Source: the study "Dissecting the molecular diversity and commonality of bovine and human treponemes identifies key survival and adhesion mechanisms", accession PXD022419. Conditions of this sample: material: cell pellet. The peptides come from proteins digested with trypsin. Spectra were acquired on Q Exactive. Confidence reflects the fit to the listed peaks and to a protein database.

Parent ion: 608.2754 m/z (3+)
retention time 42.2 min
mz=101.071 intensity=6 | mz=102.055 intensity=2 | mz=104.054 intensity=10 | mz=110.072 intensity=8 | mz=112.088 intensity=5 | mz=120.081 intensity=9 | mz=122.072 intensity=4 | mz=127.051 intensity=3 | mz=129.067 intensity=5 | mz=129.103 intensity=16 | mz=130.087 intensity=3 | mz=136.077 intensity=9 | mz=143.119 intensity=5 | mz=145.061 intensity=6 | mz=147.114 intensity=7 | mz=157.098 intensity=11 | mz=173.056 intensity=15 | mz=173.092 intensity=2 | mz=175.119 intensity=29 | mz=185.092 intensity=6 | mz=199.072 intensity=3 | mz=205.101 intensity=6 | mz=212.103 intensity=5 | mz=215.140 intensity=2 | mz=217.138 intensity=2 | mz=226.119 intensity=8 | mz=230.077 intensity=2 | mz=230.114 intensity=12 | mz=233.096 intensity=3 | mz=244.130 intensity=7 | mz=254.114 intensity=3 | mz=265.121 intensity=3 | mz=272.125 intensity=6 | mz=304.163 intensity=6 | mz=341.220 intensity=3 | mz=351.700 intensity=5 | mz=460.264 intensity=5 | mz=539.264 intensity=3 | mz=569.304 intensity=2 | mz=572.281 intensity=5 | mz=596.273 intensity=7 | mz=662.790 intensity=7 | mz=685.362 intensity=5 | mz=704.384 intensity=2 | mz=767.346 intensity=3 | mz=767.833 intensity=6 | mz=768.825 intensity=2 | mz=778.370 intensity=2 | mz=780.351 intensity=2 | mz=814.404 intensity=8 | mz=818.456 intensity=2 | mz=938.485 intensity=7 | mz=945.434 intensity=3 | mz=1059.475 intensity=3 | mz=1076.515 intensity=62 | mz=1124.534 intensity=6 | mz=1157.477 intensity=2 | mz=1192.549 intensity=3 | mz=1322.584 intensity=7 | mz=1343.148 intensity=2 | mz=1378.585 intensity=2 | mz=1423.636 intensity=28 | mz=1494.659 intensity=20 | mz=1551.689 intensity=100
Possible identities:
1. DGVGATMDNMELERER (prob. 99%)
PTMs: none | Formula: C71H119N23O29S2 | Calculated mass: 1821.7985 Da | Explained intensity: 77% | Backbone bonds with an ion: 11 of 15 | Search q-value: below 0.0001
Ion assignments: GA-CO internal at 101.071, E immonium at 102.055, M immonium at 104.054, R-NH3 immonium at 112.088, GA internal at 129.067, GV-CO internal at 129.103, a2 at 145.061, GV internal at 157.098, b2 at 173.056, AT internal at 173.092, y1 at 175.119, TM-CO internal at 205.101, GAT-H2O internal at 212.103, DN internal at 230.077, GAT internal at 230.114, TM internal at 233.096, a3 at 244.130, b3-H2O at 254.114, b3 at 272.125, y2 at 304.163, y5^2 at 351.700, y3 at 460.264, y4-NH3 at 572.281, y9^2 at 596.273, y5-NH3 at 685.362, y13-H2O^2 at 767.346, y13-NH3^2 at 767.833, y6-NH3 at 814.404, y8 at 1076.515, y10 at 1322.584, y11 at 1423.636, y12 at 1494.659, y13 at 1551.689